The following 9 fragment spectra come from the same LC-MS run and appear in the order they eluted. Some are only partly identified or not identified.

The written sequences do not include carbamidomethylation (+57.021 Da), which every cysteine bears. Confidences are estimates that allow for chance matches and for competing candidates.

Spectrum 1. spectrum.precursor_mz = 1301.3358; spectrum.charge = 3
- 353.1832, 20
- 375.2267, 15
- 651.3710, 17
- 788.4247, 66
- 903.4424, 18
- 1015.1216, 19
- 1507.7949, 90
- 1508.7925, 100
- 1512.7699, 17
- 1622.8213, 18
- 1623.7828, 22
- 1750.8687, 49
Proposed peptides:
* TKPATTTQAGAPIASDTHSLTVGADGPTVLHDHYLVEK selected as M+2 (prob. 0.60)
Explained peaks:
- 353.1832, 20 [unassigned]
- 375.2267, 15 [y3]
- 651.3710, 17 [y5]
- 788.4247, 66 [y6]
- 903.4424, 18 [y7]
- 1015.1216, 19 [unassigned]
- 1507.7949, 90 [y13]
- 1508.7925, 100 [y13 isotope]
- 1512.7699, 17 [unassigned]
- 1622.8213, 18 [y14]
- 1623.7828, 22 [unassigned]
- 1750.8687, 49 [y16]

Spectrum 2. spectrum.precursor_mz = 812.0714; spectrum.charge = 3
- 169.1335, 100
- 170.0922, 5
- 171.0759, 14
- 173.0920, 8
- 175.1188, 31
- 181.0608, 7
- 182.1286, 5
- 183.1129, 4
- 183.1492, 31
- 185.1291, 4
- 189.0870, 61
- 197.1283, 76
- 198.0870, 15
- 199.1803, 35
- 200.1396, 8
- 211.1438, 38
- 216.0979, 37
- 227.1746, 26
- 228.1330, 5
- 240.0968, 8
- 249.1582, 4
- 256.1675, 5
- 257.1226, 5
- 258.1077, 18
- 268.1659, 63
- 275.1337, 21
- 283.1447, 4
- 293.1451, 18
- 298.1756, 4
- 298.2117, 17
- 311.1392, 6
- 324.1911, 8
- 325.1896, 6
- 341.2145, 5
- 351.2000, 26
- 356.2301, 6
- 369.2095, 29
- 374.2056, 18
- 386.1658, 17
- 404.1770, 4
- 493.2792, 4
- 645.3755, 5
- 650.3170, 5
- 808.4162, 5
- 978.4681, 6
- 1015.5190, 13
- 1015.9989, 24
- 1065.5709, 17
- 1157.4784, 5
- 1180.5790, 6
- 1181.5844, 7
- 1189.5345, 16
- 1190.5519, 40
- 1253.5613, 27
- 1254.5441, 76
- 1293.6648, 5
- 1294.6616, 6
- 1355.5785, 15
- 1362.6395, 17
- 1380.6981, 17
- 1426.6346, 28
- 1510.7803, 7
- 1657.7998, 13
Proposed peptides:
* TSSQPLYFESIDEKYRDQVK selected as M+1 (prob. 0.90)
Bonds covered: 8 of 19
Explained peaks:
- 169.1335, 100 [unassigned]
- 170.0922, 5 [unassigned]
- 171.0759, 14 [b2-18]
- 173.0920, 8 [unassigned]
- 175.1188, 31 [unassigned]
- 181.0608, 7 [unassigned]
- 182.1286, 5 [unassigned]
- 183.1129, 4 [unassigned]
- 183.1492, 31 [unassigned]
- 185.1291, 4 [unassigned]
- 189.0870, 61 [b2]
- 197.1283, 76 [unassigned]
- 198.0870, 15 [unassigned]
- 199.1803, 35 [unassigned]
- 200.1396, 8 [unassigned]
- 211.1438, 38 [unassigned]
- 216.0979, 37 [unassigned]
- 227.1746, 26 [unassigned]
- 228.1330, 5 [unassigned]
- 240.0968, 8 [unassigned]
- 249.1582, 4 [unassigned]
- 256.1675, 5 [unassigned]
- 257.1226, 5 [unassigned]
- 258.1077, 18 [b3-18]
- 268.1659, 63 [unassigned]
- 275.1337, 21 [unassigned]
- 283.1447, 4 [unassigned]
- 293.1451, 18 [unassigned]
- 298.1756, 4 [unassigned]
- 298.2117, 17 [unassigned]
- 311.1392, 6 [unassigned]
- 324.1911, 8 [unassigned]
- 325.1896, 6 [unassigned]
- 341.2145, 5 [unassigned]
- 351.2000, 26 [unassigned]
- 356.2301, 6 [y3-18]
- 369.2095, 29 [unassigned]
- 374.2056, 18 [unassigned]
- 386.1658, 17 [b4-18]
- 404.1770, 4 [b4]
- 493.2792, 4 [unassigned]
- 645.3755, 5 [y5]
- 650.3170, 5 [unassigned]
- 808.4162, 5 [y6]
- 978.4681, 6 [unassigned]
- 1015.5190, 13 [y16^2]
- 1015.9989, 24 [unassigned]
- 1065.5709, 17 [y8]
- 1157.4784, 5 [unassigned]
- 1180.5790, 6 [y9]
- 1181.5844, 7 [y9 isotope]
- 1189.5345, 16 [unassigned]
- 1190.5519, 40 [unassigned]
- 1253.5613, 27 [unassigned]
- 1254.5441, 76 [unassigned]
- 1293.6648, 5 [y10]
- 1294.6616, 6 [y10 isotope]
- 1355.5785, 15 [unassigned]
- 1362.6395, 17 [unassigned]
- 1380.6981, 17 [y11]
- 1426.6346, 28 [unassigned]
- 1510.7803, 7 [unassigned]
- 1657.7998, 13 [unassigned]

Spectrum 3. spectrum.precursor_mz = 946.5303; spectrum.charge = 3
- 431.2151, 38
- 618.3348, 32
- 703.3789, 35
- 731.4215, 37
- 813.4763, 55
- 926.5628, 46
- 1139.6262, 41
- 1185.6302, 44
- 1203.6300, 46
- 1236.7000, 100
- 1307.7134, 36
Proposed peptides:
* GVAGPVHLNLPTREPLSGDLPSIELVR selected as M+1 (prob. 0.60)
Explained peaks:
- 431.2151, 38 [unassigned]
- 618.3348, 32 [b7]
- 703.3789, 35 [unassigned]
- 731.4215, 37 [b8]
- 813.4763, 55 [y7]
- 926.5628, 46 [y8]
- 1139.6262, 41 [b12-17]
- 1185.6302, 44 [y11]
- 1203.6300, 46 [unassigned]
- 1236.7000, 100 [unassigned]
- 1307.7134, 36 [unassigned]

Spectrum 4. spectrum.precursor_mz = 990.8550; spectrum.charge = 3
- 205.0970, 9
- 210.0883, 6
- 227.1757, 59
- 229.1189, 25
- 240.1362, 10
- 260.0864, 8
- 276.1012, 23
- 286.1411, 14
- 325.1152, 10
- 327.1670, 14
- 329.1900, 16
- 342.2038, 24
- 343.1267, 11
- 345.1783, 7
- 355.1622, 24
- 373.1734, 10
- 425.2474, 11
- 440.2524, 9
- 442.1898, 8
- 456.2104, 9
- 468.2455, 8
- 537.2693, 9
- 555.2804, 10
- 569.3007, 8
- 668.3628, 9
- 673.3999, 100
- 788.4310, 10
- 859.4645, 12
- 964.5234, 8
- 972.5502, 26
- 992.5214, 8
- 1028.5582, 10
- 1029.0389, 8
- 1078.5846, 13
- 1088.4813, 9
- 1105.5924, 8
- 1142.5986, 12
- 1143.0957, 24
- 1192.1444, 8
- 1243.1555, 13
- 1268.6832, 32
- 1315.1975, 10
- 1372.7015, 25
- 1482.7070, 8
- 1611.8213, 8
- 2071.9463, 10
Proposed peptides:
* ILDGSTVEVQ[Deamidated]NTDAEGRLVLADGLVAASR (prob. 0.80)
* ILDGSTVEVQN[Deamidated]TDAEGRLVLADGLVAASR (prob. 0.10)
Explained peaks, taking the likeliest candidate:
- 205.0970, 9 [unassigned]
- 210.0883, 6 [unassigned]
- 227.1757, 59 [b2]
- 229.1189, 25 [int(LD)]
- 240.1362, 10 [unassigned]
- 260.0864, 8 [int(DGS)]
- 276.1012, 23 [unassigned]
- 286.1411, 14 [int(LDG)]
- 325.1152, 10 [unassigned]
- 327.1670, 14 [unassigned]
- 329.1900, 16 [unassigned]
- 342.2038, 24 [b3]
- 343.1267, 11 [unassigned]
- 345.1783, 7 [int(GSTV)]
- 355.1622, 24 [unassigned]
- 373.1734, 10 [int(LDGS)]
- 425.2474, 11 [unassigned]
- 440.2524, 9 [unassigned]
- 442.1898, 8 [unassigned]
- 456.2104, 9 [unassigned]
- 468.2455, 8 [b5-18]
- 537.2693, 9 [unassigned]
- 555.2804, 10 [unassigned]
- 569.3007, 8 [b6-18]
- 668.3628, 9 [b7-18]
- 673.3999, 100 [y7]
- 788.4310, 10 [y8]
- 859.4645, 12 [y9]
- 964.5234, 8 [y19^2]
- 972.5502, 26 [y10]
- 992.5214, 8 [unassigned]
- 1028.5582, 10 [unassigned]
- 1029.0389, 8 [y20^2]
- 1078.5846, 13 [y21^2]
- 1088.4813, 9 [unassigned]
- 1105.5924, 8 [unassigned]
- 1142.5986, 12 [unassigned]
- 1143.0957, 24 [y22^2]
- 1192.1444, 8 [unassigned]
- 1243.1555, 13 [y24^2]
- 1268.6832, 32 [unassigned]
- 1315.1975, 10 [y26^2]
- 1372.7015, 25 [y27^2]
- 1482.7070, 8 [unassigned]
- 1611.8213, 8 [unassigned]
- 2071.9463, 10 [unassigned]

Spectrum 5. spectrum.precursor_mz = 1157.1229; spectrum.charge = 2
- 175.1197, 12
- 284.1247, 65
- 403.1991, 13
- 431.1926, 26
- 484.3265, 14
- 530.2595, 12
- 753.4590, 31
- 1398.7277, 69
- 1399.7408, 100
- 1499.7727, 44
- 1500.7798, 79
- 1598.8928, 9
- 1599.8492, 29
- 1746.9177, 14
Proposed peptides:
* LGIPADFVTPEQYQPTAPIVR selected as M+1 (prob. 0.90)
Bonds covered: 5 of 20
Explained peaks:
- 175.1197, 12 [y1]
- 284.1247, 65 [int(PAD)]
- 403.1991, 13 [unassigned]
- 431.1926, 26 [int(PADF)]
- 484.3265, 14 [y4]
- 530.2595, 12 [int(PADFV)]
- 753.4590, 31 [y7]
- 1398.7277, 69 [y12]
- 1399.7408, 100 [y12 isotope]
- 1499.7727, 44 [y13]
- 1500.7798, 79 [y13 isotope]
- 1598.8928, 9 [unassigned]
- 1599.8492, 29 [unassigned]
- 1746.9177, 14 [unassigned]

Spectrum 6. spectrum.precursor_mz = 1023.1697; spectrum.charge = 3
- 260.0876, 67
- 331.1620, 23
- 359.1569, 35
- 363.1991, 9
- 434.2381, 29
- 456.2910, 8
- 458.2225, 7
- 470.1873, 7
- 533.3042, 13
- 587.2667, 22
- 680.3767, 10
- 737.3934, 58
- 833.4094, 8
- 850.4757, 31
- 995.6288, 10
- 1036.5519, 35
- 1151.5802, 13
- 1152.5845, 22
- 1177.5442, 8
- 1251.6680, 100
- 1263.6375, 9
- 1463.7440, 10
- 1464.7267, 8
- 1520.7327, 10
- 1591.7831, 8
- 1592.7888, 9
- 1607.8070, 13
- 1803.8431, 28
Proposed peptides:
* SGDVVEVFTSKNPDAGPSQDWLGFVASTR selected as M+1 (prob. 0.98)
Bonds covered: 17 of 28
Explained peaks:
- 260.0876, 67 [b3]
- 331.1620, 23 [a4]
- 359.1569, 35 [b4]
- 363.1991, 9 [y3]
- 434.2381, 29 [y4]
- 456.2910, 8 [unassigned]
- 458.2225, 7 [b5]
- 470.1873, 7 [unassigned]
- 533.3042, 13 [y5]
- 587.2667, 22 [b6]
- 680.3767, 10 [y6]
- 737.3934, 58 [y7]
- 833.4094, 8 [b8]
- 850.4757, 31 [y8]
- 995.6288, 10 [unassigned]
- 1036.5519, 35 [y9]
- 1151.5802, 13 [y10]
- 1152.5845, 22 [y10 isotope]
- 1177.5442, 8 [unassigned]
- 1251.6680, 100 [unassigned]
- 1263.6375, 9 [b12]
- 1463.7440, 10 [y13]
- 1464.7267, 8 [unassigned]
- 1520.7327, 10 [y14]
- 1591.7831, 8 [y15]
- 1592.7888, 9 [y15 isotope]
- 1607.8070, 13 [unassigned]
- 1803.8431, 28 [y17]

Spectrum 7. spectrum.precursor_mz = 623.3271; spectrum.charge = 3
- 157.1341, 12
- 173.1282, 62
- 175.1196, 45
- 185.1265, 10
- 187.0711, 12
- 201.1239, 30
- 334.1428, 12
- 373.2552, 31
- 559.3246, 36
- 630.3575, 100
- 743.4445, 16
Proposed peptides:
* SLGEFVETNFLAADVVR selected as M+1 (prob. 0.90)
Bonds covered: 6 of 16
Explained peaks:
- 157.1341, 12 [unassigned]
- 173.1282, 62 [a2]
- 175.1196, 45 [y1]
- 185.1265, 10 [unassigned]
- 187.0711, 12 [int(GE)]
- 201.1239, 30 [b2]
- 334.1428, 12 [int(GEF)]
- 373.2552, 31 [y3]
- 559.3246, 36 [y5]
- 630.3575, 100 [y6]
- 743.4445, 16 [y7]

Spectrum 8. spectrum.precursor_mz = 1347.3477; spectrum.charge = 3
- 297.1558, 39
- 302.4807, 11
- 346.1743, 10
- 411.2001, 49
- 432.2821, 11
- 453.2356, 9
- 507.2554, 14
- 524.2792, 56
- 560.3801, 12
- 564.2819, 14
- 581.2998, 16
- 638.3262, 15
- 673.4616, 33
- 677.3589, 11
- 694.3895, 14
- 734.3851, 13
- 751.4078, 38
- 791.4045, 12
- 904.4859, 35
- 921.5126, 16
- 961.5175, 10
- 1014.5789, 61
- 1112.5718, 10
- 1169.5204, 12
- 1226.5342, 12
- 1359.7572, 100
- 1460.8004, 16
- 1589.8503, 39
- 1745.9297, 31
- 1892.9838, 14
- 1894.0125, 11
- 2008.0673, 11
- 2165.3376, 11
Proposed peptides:
* INPQANLGIGPPITDGFYYDFGVETPFTPEDIKAITK selected as M+1 (prob. 0.90)
Bonds covered: 14 of 36
Explained peaks:
- 297.1558, 39 [int(PQA)]
- 302.4807, 11 [unassigned]
- 346.1743, 10 [int(TPF)]
- 411.2001, 49 [int(NPQA)]
- 432.2821, 11 [y4]
- 453.2356, 9 [unassigned]
- 507.2554, 14 [b5-17]
- 524.2792, 56 [b5]
- 560.3801, 12 [y5]
- 564.2819, 14 [unassigned]
- 581.2998, 16 [unassigned]
- 638.3262, 15 [b6]
- 673.4616, 33 [y6]
- 677.3589, 11 [unassigned]
- 694.3895, 14 [unassigned]
- 734.3851, 13 [b7-17]
- 751.4078, 38 [b7]
- 791.4045, 12 [b8-17]
- 904.4859, 35 [b9-17]
- 921.5126, 16 [b9]
- 961.5175, 10 [b10-17]
- 1014.5789, 61 [y9]
- 1112.5718, 10 [unassigned]
- 1169.5204, 12 [unassigned]
- 1226.5342, 12 [unassigned]
- 1359.7572, 100 [y12]
- 1460.8004, 16 [y13]
- 1589.8503, 39 [y14]
- 1745.9297, 31 [y16]
- 1892.9838, 14 [y17]
- 1894.0125, 11 [unassigned]
- 2008.0673, 11 [y18]
- 2165.3376, 11 [unassigned]

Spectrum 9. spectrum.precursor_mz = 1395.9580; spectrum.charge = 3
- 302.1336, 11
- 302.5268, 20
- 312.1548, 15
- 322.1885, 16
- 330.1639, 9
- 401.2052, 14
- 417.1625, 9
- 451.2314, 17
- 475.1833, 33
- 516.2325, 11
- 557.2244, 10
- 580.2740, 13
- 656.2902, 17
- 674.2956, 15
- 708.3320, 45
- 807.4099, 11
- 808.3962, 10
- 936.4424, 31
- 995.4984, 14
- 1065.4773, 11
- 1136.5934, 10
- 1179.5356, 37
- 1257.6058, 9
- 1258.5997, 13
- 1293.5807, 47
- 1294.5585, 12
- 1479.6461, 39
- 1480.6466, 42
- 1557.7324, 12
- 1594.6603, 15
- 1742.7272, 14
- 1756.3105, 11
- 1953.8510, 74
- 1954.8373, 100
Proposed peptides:
* VTEADGTPGQWYLHIFDATQPDFDWN[Deamidated]NEEVQEEFR selected as M+1 (prob. 0.50)
* VTEADGTPGQWYLHIFDATQPDFDWNNEEVQEEFR selected as M+2 (prob. 0.25)
* VTEADGTPGQ[Deamidated]WYLHIFDATQPDFDWNNEEVQEEFR selected as M+1 (prob. 0.05)
Explained peaks, taking the likeliest candidate:
- 302.1336, 11 [int(TEA)]
- 302.5268, 20 [unassigned]
- 312.1548, 15 [b3-18]
- 322.1885, 16 [y2]
- 330.1639, 9 [b3]
- 401.2052, 14 [b4]
- 417.1625, 9 [int(TEAD)]
- 451.2314, 17 [y3]
- 475.1833, 33 [int(PDFD)]
- 516.2325, 11 [b5]
- 557.2244, 10 [unassigned]
- 580.2740, 13 [y4]
- 656.2902, 17 [b7-18]
- 674.2956, 15 [b7]
- 708.3320, 45 [y5]
- 807.4099, 11 [y6]
- 808.3962, 10 [unassigned]
- 936.4424, 31 [y7]
- 995.4984, 14 [unassigned]
- 1065.4773, 11 [y8]
- 1136.5934, 10 [unassigned]
- 1179.5356, 37 [y9]
- 1257.6058, 9 [unassigned]
- 1258.5997, 13 [unassigned]
- 1293.5807, 47 [unassigned]
- 1294.5585, 12 [y10]
- 1479.6461, 39 [unassigned]
- 1480.6466, 42 [y11]
- 1557.7324, 12 [unassigned]
- 1594.6603, 15 [unassigned]
- 1742.7272, 14 [y13]
- 1756.3105, 11 [y28^2]
- 1953.8510, 74 [unassigned]
- 1954.8373, 100 [y15]

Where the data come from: The sample material stems from Microbacterium sp. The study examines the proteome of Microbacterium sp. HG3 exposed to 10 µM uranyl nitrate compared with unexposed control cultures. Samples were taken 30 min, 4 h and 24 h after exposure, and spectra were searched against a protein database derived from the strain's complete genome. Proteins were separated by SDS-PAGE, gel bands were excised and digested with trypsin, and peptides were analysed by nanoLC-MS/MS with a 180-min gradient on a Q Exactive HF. Sample details: strain: HG3. Protein digestion was performed with trypsin. Acquisition instrument: Q Exactive HF.